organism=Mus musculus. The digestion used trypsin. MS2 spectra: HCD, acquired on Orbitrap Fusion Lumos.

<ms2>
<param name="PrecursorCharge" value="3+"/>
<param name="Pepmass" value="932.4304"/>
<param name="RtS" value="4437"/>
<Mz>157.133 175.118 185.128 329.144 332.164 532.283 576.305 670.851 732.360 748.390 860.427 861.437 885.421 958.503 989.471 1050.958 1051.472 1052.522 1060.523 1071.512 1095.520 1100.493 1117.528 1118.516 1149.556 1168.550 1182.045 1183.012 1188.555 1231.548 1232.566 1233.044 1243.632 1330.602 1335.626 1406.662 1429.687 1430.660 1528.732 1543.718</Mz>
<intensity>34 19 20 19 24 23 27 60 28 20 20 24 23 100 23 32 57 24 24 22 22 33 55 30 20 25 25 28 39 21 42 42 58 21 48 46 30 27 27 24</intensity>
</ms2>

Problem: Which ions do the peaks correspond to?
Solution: {"157.133": "a2", "175.118": "y1", "185.128": "b2", "329.144": "int(AEQ)", "332.164": "b3", "532.283": "y5", "732.360": "y7", "860.427": "y8", "989.471": "y9", "1050.958": "y19 2+", "1100.493": "y20 2+", "1117.528": "y11", "1182.045": "y21 2+", "1183.012": "b21 2+", "1188.555": "y12", "1232.566": "y22 2+", "1335.626": "y13", "1406.662": "y14", "1543.718": "y15"}

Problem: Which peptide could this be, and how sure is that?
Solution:
* AIM(+15.99)TYVSC(+57.02)FYHAFAGAEQAETAANR (confidence 90%)
Likely co-fragmented peptide: FGISDHIDSVC(+57.02)VVVKLPYTTPGPPSTPWVSNVTR (4+, m/z 932.23): y5 576.305, y8 958.503, b10 1071.512, b11 1231.548, b12 1330.602